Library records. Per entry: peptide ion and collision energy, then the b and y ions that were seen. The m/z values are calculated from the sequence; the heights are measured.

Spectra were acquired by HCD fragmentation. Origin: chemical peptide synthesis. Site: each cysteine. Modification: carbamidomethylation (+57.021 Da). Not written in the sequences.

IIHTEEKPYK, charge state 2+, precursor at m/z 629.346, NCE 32
(147.113 80) "y1" | (227.175 60) "b2" | (310.176 60) "y2" | (364.234 240) "b3" | (407.229 250) "y3" | (465.282 50) "b4" | (474.761 20) "b8^2" | (516.261 1000) "y8^2" | (535.324 90) "y4" | (556.293 30) "b9^2" |
(572.803 140) "y9^2" | (594.325 30) "b5" | (664.366 60) "y5" | (723.367 60) "b6" | (793.409 110) "y6" | (851.462 50) "b7" | (894.457 420) "y7" | (1031.516 260) "y8" | (1111.578 30) "b9"

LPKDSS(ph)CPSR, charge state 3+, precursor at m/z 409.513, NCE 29
(175.119 190) "y1" | (180.106 110) "y3^2" | (262.151 110) "y2" | (359.204 1000) "y3" | (519.234 140) "y4" | (557.223 400) "y9^2" | (888.292 90) "y7"

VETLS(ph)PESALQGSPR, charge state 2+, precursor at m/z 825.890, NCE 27
(175.119 40) "y1" | (229.118 230) "b2" | (272.172 220) "y2" | (330.166 300) "b3" | (359.204 80) "y3" | (416.225 380) "y4" | (443.250 30) "b4" | (521.270 90) "y10^2" | (544.284 240) "y5" | (604.769 70) "y11^2" |
(657.368 190) "y6" | (661.311 70) "y12^2" | (711.835 270) "y13^2" | (728.405 180) "y7" | (815.437 240) "y8" | (944.480 100) "y9" | (1041.532 1000) "y10" | (1208.531 340) "y11" | (1235.556 30) "b11" | (1321.615 60) "y12" |
(1422.662 40) "y13"

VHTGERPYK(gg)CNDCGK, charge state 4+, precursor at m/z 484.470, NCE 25
(147.113 90) "y1" | (204.134 230) "y2" | (237.135 950) "b2" | (338.182 110) "b3" | (340.677 100) "b6^2" | (364.165 510) "y3" | (377.136 120) "y6^2" | (448.216 110) "b10^3" | (471.212 190) "y10^3" | (479.192 670) "y4" |
(486.230 150) "b11^3" | (498.205 90) "y7^2" | (524.572 190) "b12^3" | (533.233 150) "y12^3" | (566.916 1000) "y13^3" | (577.916 130) "b13^3" | (593.235 400) "y5" | (612.602 540) "y14^3" | (671.820 140) "b10^2" | (753.265 270) "y6" |
(770.835 110) "y11^2" | (799.346 120) "y12^2"

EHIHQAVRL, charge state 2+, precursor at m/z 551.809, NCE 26
(267.109 531) "b2" | (288.203 94) "y2" | (362.217 62) "y6^2" | (380.193 406) "b3" | (387.271 62) "y3" | (418.759 125) "y7^2" | (458.309 188) "y4" | (486.262 281) "b8^2" | (487.288 250) "y8^2" | (517.252 31) "b4" |
(586.367 375) "y5" | (645.310 62) "b5" | (723.426 1000) "y6" | (815.416 31) "b7" | (836.510 562) "y7"

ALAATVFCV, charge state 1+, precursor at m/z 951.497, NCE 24
(256.166 77) "b3" | (278.117 231) "y2" | (327.203 96) "b4" | (425.185 423) "y3" | (428.250 308) "b5" | (524.254 212) "y4" | (527.319 1000) "b6" | (625.301 269) "y5" | (674.387 596) "b7" | (696.339 154) "y6" |
(767.376 135) "y7" | (834.418 308) "b8"

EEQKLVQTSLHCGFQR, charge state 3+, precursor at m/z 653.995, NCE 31
(175.119 60) "y1" | (259.092 90) "b2" | (387.151 40) "b3" | (402.682 380) "y6^2" | (507.267 350) "y4" | (553.264 320) "y9^2" | (617.293 280) "y10^2" | (628.330 90) "b5" | (666.828 600) "y11^2" | (667.298 1000) "y5" |
(723.370 660) "y12^2" | (787.417 410) "y13^2" | (804.357 620) "y6" | (851.446 80) "y14^2" | (917.441 210) "y7" | (1004.473 140) "y8" | (1105.521 200) "y9"

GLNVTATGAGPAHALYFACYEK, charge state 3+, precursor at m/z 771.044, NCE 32
(147.113 210) "y1" | (171.113 470) "b2" | (276.155 150) "y2" | (285.156 1000) "b3" | (384.224 130) "b4" | (439.219 210) "y3" | (485.272 80) "b5" | (556.309 40) "b6" | (599.249 170) "y4" | (651.303 160) "y10^2" |
(657.357 70) "b7" | (670.286 170) "y5" | (735.348 200) "y12^2" | (763.858 390) "y13^2" | (799.377 140) "y14^2" | (817.355 200) "y6" | (827.888 400) "y15^2" | (878.412 520) "y16^2" | (913.930 490) "y17^2" | (939.489 50) "b11" |
(964.454 810) "y18^2" | (980.418 250) "y7" | (1013.988 90) "y19^2" | (1071.010 50) "y20^2" | (1093.502 210) "y8" | (1164.539 320) "y9" | (1301.598 190) "y10" | (1469.688 100) "y12" | (1526.710 100) "y13" | (1597.747 30) "y14"

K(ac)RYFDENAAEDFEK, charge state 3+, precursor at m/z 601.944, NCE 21
(147.113 70) "y1" | (276.155 20) "y2" | (327.214 10) "b2" | (369.669 20) "y6^2" | (376.690 170) "b5^2" | (405.187 90) "y7^2" | (423.224 20) "y3" | (441.211 210) "b6^2" | (462.209 80) "y8^2" | (498.233 840) "b7^2" |
(533.751 740) "b8^2" | (538.251 220) "y4" | (569.270 100) "b9^2" | (637.346 100) "b4" | (667.293 680) "y5" | (738.330 1000) "y6" | (752.373 190) "b5" | (809.368 350) "y7" | (881.415 300) "b6" | (923.411 150) "y8" |
(995.458 150) "b7" | (1066.495 70) "b8"

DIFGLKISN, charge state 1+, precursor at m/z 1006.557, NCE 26
(229.118 50) "b2" | (433.208 510) "b4" | (461.272 260) "y4" | (546.292 360) "b5" | (574.356 60) "y5" | (631.377 100) "y6" | (674.387 150) "b6" | (778.446 150) "y7" | (787.471 1000) "b7" | (874.503 300) "b8" |
(891.530 70) "y8"

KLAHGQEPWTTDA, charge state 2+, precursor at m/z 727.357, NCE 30
(205.082 680) "y2" | (242.186 70) "b2" | (306.130 510) "y3" | (313.223 150) "b3" | (318.185 10) "b6^2" | (382.706 70) "b7^2" | (407.177 270) "y4" | (431.233 520) "b8^2" | (450.282 520) "b4" | (507.304 70) "b5" |
(524.272 510) "b9^2" | (574.796 710) "b10^2" | (593.257 40) "y5" | (625.320 180) "b11^2" | (635.362 250) "b6" | (682.833 330) "b12^2" | (690.309 400) "y6" | (764.405 1000) "b7" | (819.352 20) "y7" | (861.458 110) "b8" |
(1004.432 10) "y9" | (1047.537 560) "b9" | (1141.491 40) "y10" | (1148.585 210) "b10" | (1212.528 20) "y11" | (1249.632 20) "b11"

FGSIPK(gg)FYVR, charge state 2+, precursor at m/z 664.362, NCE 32
(175.119 60) "y1" | (205.097 90) "b2" | (274.187 20) "y2" | (292.129 220) "b3" | (437.251 20) "y3" | (462.259 520) "y6^2" | (518.801 30) "y7^2" | (584.319 50) "y4" | (826.457 60) "y5" | (923.510 1000) "y6" |
(1036.594 40) "y7" | (1123.626 30) "y8" | (1180.647 40) "y9"

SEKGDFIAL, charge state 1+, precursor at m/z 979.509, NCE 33
(203.139 70) "y2" | (217.082 110) "b2" | (345.177 110) "b3" | (402.198 300) "b4" | (517.225 1000) "b5" | (664.294 950) "b6" | (763.435 270) "y7" | (777.378 670) "b7" | (848.415 360) "b8"

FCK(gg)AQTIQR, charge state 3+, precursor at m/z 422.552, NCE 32
(175.119 280) "y1" | (208.634 30) "y3^2" | (259.158 10) "y4^2" | (275.626 20) "b3^2" | (303.178 680) "y2" | (308.106 230) "b2" | (311.144 40) "b4^2" | (375.174 20) "b5^2" | (416.262 610) "y3" | (479.775 20) "y7^2" |
(517.309 1000) "y4" | (550.244 60) "b3" | (621.281 50) "b4" | (645.368 290) "y5" | (716.405 300) "y6"